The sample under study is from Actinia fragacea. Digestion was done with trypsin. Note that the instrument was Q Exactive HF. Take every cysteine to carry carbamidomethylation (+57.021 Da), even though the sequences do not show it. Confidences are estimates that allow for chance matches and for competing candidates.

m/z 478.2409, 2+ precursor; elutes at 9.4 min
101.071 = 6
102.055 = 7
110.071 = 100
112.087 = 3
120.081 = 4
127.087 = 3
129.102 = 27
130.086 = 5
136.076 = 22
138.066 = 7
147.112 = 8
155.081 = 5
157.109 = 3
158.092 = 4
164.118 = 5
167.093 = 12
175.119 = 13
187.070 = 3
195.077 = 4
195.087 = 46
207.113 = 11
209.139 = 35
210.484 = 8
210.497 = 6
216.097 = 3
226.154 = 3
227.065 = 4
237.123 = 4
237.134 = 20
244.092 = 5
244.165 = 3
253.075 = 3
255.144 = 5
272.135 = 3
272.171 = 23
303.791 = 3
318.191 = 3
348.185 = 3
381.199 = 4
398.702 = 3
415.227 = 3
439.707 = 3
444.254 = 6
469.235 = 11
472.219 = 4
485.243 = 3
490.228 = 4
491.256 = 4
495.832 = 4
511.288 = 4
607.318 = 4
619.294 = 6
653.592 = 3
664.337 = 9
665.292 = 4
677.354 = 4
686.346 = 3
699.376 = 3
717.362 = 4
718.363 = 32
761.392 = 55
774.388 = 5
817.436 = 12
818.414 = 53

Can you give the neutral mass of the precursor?
954.467 Da, found by subtracting 1.00728 from the m/z and multiplying the difference by 2.

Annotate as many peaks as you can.
175.119 → y1 +R
272.171 → y2 +P
444.254 → y4 +AT
607.318 → y5 +Y
664.337 → y6 +G
761.392 → y7 +P
381.199 → y7^2+
818.414 → y8 +G
195.087 → b2 +HG
157.109 → y1-H2O
158.092 → y1-NH3
255.144 → y2-NH3
167.093 → a2
469.235 → p-H2O^2+
127.087 → internal-GP-CO
155.081 → internal-GP
490.228 → internal-PGYAT
110.071 → imm. H
112.087 → imm. R-NH3
136.076 → imm. Y

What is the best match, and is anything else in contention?
HGPGYATPR
Match confidence: 99%

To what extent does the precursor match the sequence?
We calculate m/z 478.2409, so the error is +0.1 ppm.